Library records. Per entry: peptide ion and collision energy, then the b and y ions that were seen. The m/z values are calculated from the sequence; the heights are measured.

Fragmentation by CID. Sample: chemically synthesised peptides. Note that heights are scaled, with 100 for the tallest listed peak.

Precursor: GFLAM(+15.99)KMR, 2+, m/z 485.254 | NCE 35
#1 175.1190;100 y1
#2 456.7433;40 y7²⁺
#3 664.3487;40 b6
#4 795.3892;100 b7

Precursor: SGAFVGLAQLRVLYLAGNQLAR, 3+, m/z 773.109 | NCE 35
#1 246.1561;5 y2
#2 359.2401;4 y3
#3 363.1663;3 b4
#4 421.7458;1 y8²⁺
#5 462.2347;6 b5
#6 487.2987;4 y4
#7 503.2774;5 y9²⁺
#8 519.2562;1 b6
#9 550.8142;9 b11²⁺
#10 559.8195;2 y10²⁺
#11 600.3484;16 b12²⁺
#12 601.3416;16 y5
#13 609.3537;2 y11²⁺
#14 632.3402;5 b7
#15 656.8904;28 b13²⁺
#16 658.3631;94 y6
#17 687.4042;9 y12²⁺
#18 703.3774;4 b8
#19 729.4002;54 y7
#20 738.4221;54 b14²⁺
#21 743.9463;9 y13²⁺
#22 794.9641;47 b15²⁺
#23 807.9756;12 y14²⁺
#24 830.4827;100 b16²⁺
#25 831.4359;24 b9
#26 842.4843;21 y8
#27 843.4941;22 y15²⁺
#28 858.9934;19 b17²⁺
#29 900.0361;6 y16²⁺
#30 916.0149;3 b18²⁺
#31 928.5469;48 y17²⁺
#32 944.5200;3 b10
#33 978.0811;18 y18²⁺
#34 980.0442;18 b19²⁺
#35 1005.5476;24 y9
#36 1036.5862;41 b20²⁺
#37 1051.6152;5 y19²⁺
#38 1072.1047;31 b21²⁺
#39 1087.1338;1 y20²⁺
#40 1100.6211;3 b11
#41 1118.6317;5 y10
#42 1199.6896;4 b12
#43 1217.7001;3 y11
#44 1312.7736;5 b13
#45 1475.8369;2 b14

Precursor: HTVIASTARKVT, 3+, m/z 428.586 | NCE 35
#1 219.1339;4 y2
#2 239.1139;18 b2
#3 338.1823;14 b3
#4 355.6952;11 b7²⁺
#5 381.7271;14 y7²⁺
#6 417.2456;100 y8²⁺
#7 451.2664;11 b4
#8 473.7876;18 y9²⁺
#9 503.3300;4 y4
#10 522.3035;14 b5
#11 523.3218;61 y10²⁺
#12 533.3118;36 b10²⁺
#13 573.8457;82 y11²⁺
#14 574.3671;75 y5
#15 582.8460;29 b11²⁺
#16 675.4148;7 y6
#17 762.4468;7 y7
#18 833.4839;7 y8

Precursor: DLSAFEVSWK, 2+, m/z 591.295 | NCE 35
#1 229.1183;24 b2
#2 316.1503;12 b3
#3 333.1921;12 y2
#4 387.1874;9 b4
#5 398.2054;2 y6²⁺
#6 420.2242;33 y3
#7 477.2400;10 y8²⁺
#8 519.2925;13 y4
#9 533.7820;2 y9²⁺
#10 534.2559;14 b5
#11 648.3351;25 y5
#12 663.2985;9 b6
#13 762.3668;24 b7
#14 795.4036;61 y6
#15 849.3989;12 b8
#16 866.4407;31 y7
#17 953.4727;100 y8
#18 1035.4781;4 b9

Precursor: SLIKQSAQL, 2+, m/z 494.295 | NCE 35
#1 201.1234;16 b2
#2 260.1605;9 y2
#3 314.2074;9 b3
#4 329.2001;2 b6²⁺
#5 331.1976;4 y3
#6 364.7187;11 b7²⁺
#7 394.2372;7 y7²⁺
#8 418.2296;4 y4
#9 428.7480;100 b8²⁺
#10 442.3024;7 b4
#11 450.7793;11 y8²⁺
#12 546.2882;4 y5
#13 570.3610;4 b5
#14 657.3930;11 b6
#15 674.3832;15 y6
#16 728.4301;31 b7
#17 787.4672;22 y7
#18 856.4887;27 b8

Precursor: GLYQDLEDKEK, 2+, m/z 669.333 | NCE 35
#1 276.1554;6 y2
#2 334.1761;5 b3
#3 404.2504;22 y3
#4 462.2347;2 b4
#5 502.7484;6 y8²⁺
#6 519.2773;17 y4
#7 577.2617;7 b5
#8 584.2800;100 y9²⁺
#9 640.8221;7 y10²⁺
#10 648.3199;18 y5
#11 690.3457;5 b6
#12 761.4039;32 y6
#13 819.3883;5 b7
#14 876.4309;56 y7
#15 934.4153;14 b8
#16 1004.4895;23 y8
#17 1062.5103;3 b9
#18 1167.5529;16 y9
#19 1191.5529;15 b10